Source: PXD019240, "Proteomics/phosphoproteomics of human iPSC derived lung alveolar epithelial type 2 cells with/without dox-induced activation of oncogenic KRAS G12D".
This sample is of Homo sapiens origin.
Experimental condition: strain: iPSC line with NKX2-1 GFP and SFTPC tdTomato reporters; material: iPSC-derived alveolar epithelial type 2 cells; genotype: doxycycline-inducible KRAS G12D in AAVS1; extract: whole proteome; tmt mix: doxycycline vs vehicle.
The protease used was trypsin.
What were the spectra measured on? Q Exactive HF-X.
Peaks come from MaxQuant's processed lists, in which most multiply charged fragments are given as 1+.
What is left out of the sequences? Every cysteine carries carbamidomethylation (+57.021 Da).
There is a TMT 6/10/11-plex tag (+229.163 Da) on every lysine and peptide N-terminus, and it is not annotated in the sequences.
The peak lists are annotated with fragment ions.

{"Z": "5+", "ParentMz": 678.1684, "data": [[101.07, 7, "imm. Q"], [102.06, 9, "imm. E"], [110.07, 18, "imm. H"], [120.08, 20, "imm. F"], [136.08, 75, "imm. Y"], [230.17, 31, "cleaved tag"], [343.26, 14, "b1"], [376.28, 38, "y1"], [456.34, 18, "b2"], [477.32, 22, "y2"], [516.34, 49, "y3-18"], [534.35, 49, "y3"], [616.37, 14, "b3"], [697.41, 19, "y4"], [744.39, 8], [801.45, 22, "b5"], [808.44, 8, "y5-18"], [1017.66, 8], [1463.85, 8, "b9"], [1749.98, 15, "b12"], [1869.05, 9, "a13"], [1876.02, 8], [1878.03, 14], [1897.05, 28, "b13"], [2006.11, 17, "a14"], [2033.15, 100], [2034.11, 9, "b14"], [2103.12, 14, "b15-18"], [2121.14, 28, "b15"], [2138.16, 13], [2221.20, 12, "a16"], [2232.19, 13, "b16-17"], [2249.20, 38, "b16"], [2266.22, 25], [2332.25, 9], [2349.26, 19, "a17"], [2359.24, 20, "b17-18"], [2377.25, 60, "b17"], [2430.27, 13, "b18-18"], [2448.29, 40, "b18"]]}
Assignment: IICQGFTGKQGTFHSQQALEYGTK (prob. 0.99)
Molecular formula: C143[13C]12H243N36[15N]3O43S
Precursor mass error: -0.2 ppm
Matched intensity: 80%
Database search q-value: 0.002
Protein: Succinate--CoA ligase [ADP/GDP-forming] subunit alpha, mitochondrial (SUCLG1, P53597)
Location: 58-81
Order not shown by the fragments: Q4-G5, F6-K9, Q10-T12, L19-E20